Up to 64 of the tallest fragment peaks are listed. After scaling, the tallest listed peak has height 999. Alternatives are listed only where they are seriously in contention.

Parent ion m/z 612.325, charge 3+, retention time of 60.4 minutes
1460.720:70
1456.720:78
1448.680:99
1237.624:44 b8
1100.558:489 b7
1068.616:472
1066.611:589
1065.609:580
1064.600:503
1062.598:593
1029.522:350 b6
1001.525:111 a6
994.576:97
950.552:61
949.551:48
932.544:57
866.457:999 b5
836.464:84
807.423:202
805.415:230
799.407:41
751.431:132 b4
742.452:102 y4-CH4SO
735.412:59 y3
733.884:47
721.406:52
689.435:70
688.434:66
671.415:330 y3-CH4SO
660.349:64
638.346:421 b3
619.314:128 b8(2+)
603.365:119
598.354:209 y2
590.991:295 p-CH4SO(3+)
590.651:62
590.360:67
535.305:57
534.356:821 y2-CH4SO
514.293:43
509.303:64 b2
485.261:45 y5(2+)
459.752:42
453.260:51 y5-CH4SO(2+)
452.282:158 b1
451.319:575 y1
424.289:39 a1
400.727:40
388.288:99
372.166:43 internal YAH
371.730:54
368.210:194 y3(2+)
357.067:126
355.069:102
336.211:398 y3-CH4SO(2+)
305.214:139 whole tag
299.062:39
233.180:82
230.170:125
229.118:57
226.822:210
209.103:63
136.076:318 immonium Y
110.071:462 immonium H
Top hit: (+304.21)-FGELDYAHM(+15.99)K(+304.21), probability 0.99
Modified residues: a TMTpro tag on the N-terminus, oxidation on M9 and a TMTpro tag on K10; Molecular formula: C71[13C]14H129N15[15N]4O23S; Bonds covered: 9 of 9; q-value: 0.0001; Observed mass: 1833.953 Da; Stretches of unproven order: none

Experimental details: Proteolysis was carried out with trypsin. For these measurements the instrument was Orbitrap Fusion Lumos.